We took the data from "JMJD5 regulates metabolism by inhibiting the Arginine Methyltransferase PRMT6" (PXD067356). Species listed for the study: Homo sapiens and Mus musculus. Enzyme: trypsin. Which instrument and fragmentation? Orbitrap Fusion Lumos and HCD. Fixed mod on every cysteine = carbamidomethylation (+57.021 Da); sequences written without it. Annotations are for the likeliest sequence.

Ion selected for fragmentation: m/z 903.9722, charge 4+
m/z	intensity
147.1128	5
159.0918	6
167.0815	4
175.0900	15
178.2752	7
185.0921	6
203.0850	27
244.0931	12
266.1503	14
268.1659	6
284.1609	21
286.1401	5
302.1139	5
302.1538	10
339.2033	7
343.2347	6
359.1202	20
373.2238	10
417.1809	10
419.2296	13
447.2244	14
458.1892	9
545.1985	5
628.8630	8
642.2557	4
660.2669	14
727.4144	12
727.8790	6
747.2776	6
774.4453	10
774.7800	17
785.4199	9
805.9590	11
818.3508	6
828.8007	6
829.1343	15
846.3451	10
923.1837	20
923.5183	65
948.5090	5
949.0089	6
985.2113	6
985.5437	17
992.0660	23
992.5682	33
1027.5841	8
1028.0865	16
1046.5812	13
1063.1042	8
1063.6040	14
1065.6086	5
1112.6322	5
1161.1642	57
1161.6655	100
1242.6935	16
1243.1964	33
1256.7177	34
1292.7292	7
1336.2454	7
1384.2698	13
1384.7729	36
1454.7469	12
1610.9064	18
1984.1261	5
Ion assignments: 147.11: y1+, 159.09: imm W, 167.08: int PS-H2O, 175.09: a2+, 185.09: int PS, 203.09: b2+, 244.09: int DQ, 268.17: int PVA, 284.16: y7+++, 286.14: int AVD, 302.11: int DW, 302.15: b3+, 339.20: int PVAA, 343.23: y3+, 359.12: int DQD, 373.22: int PFK, 417.18: b4+, 447.22: int PSVY, 458.19: int VDQD, 545.20: int DQDW, 628.86: y11++, 642.26: b6-H2O+, 660.27: b6+, 774.45: y22+++, 774.78: y22+++ iso1, 805.96: y15++, 818.35: a7+, 828.80: y23+++, 829.13: y23+++ iso1, 846.35: b7+, 923.18: y26+++, 985.21: y27+++, 985.54: y27+++ iso1, 992.07: y18++, 992.57: y18++ iso1, 1027.58: y19++, 1028.09: y19++ iso1, 1046.58: y9+, 1063.10: y20++, 1063.60: y20++ iso1, 1112.63: y21++, 1161.16: y22++, 1161.67: y22++ iso1, 1242.69: y23++, 1243.20: y23++ iso1, 1256.72: y11+, 1384.27: y26++, 1384.77: y26++ iso1, 1610.91: y15+
Rank 1: MAVDQDWPSVYPVAAPFKPSAVPLPVRMGYPVK
ID confidence: 99%
Next best: none found
Formula: C170H258N40O43S2
Calculated mass: 3611.8673 Da
Error: -2.1 ppm
Intensity explained: 81%
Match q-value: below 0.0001
From protein: Small ribosomal subunit protein mS35 (MRPS35, P82673)
Position in protein: 60-92
Measured neutral mass: 3611.860 Da